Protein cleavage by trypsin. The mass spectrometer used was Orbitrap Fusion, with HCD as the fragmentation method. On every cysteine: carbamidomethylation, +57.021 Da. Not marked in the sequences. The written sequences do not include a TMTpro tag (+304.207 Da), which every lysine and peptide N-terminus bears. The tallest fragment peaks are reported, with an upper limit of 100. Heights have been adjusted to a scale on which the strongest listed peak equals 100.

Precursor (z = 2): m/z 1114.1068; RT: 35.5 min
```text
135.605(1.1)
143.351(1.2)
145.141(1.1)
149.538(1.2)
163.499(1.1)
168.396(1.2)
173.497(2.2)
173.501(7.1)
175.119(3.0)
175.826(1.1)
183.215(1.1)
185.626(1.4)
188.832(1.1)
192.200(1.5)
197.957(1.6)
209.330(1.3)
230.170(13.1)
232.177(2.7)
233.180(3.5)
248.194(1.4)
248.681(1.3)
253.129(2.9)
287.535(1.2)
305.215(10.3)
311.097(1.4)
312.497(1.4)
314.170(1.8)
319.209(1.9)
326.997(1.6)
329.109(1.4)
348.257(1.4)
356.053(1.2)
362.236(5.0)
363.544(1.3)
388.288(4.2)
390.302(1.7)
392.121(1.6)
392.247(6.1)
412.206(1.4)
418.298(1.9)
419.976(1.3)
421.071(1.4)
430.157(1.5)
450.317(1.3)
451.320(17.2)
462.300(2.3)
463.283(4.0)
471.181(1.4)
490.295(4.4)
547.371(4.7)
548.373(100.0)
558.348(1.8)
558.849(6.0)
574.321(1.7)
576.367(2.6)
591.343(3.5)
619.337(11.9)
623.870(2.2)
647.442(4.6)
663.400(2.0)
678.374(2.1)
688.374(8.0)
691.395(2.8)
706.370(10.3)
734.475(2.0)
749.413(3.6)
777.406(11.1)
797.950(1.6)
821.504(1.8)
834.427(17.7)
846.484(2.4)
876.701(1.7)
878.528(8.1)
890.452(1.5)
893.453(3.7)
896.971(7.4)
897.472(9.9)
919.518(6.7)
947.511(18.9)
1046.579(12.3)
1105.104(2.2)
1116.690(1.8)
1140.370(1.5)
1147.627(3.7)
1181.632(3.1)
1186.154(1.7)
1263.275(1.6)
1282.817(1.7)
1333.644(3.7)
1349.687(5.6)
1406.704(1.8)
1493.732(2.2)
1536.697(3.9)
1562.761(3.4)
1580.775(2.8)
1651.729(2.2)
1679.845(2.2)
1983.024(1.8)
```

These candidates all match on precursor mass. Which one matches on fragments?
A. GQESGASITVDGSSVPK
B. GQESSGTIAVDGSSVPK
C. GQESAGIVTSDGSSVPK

Choice C, GQESAGIVTSDGSSVPK. The counts of b and y ions that match are 16 for A, 15 for B and 21 for C.

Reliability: confident
Annotation: 548.373 y2, 947.511 b7, 834.427 b6, 451.320 y1, 1046.579 b8, 619.337 b3, 777.406 b5, 706.370 b4, 305.215 tag ion, 878.528 y6, 919.518 a7, 1349.687 b11, 362.236 b1, 647.442 y3, 490.295 b2, 1147.627 b9, 749.413 a5, 591.343 a3, 1562.761 b14-H2O, 1181.632 y9, 1580.775 b14, 462.300 a2, 1679.845 b15, 1105.104 parent-H2O^2, 1493.732 b13, 678.374 a4, 734.475 y4, 821.504 y5, 1406.704 b12